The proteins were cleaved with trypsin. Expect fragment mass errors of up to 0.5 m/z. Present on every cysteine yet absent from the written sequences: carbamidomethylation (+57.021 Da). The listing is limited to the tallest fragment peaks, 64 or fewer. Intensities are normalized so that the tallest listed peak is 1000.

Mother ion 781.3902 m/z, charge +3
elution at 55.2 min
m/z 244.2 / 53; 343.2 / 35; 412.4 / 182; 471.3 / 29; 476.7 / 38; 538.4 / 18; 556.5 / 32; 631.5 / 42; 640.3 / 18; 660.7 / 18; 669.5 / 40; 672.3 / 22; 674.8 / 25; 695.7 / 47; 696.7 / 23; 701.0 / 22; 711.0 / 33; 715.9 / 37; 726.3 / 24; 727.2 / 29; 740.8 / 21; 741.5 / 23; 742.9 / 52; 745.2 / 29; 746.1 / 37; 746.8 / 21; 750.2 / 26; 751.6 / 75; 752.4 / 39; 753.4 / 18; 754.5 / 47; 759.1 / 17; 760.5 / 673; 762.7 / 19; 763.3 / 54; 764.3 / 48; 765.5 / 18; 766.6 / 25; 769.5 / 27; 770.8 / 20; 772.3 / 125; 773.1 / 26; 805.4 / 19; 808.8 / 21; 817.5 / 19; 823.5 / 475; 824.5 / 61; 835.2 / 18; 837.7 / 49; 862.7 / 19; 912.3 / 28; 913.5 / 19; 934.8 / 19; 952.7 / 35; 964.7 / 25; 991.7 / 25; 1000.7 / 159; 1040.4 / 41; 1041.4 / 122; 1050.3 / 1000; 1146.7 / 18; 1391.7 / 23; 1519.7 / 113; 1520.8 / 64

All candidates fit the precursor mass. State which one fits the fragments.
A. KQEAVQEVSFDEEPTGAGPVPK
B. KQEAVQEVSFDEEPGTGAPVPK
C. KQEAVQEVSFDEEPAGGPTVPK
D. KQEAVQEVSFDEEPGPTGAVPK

D (KQEAVQEVSFDEEPGPTGAVPK).

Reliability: almost certain
Explained peaks:
* 244.2 = y2+
* 343.2 = y3+
* 412.4 = y9++
* 471.3 = y5+
* 476.7 = y10++
* 556.5 = b5+
* 631.5 = b11++
* 669.5 = y7+
* 672.3 = y13++
* 715.9 = y14++
* 726.3 = y8+
* 760.5 = b13++
* 808.8 = b14++
* 823.5 = y9+
* 824.5 = y9+ isotope
* 837.7 = b15++
* 912.3 = b8+
* 913.5 = b8+ isotope
* 952.7 = y10+
* 1000.7 = b19++
* 1041.4 = b20-H2O++ or b20-NH3++
* 1050.3 = b20++
* 1146.7 = b10+
* 1519.7 = b13+
* 1520.8 = b13+ isotope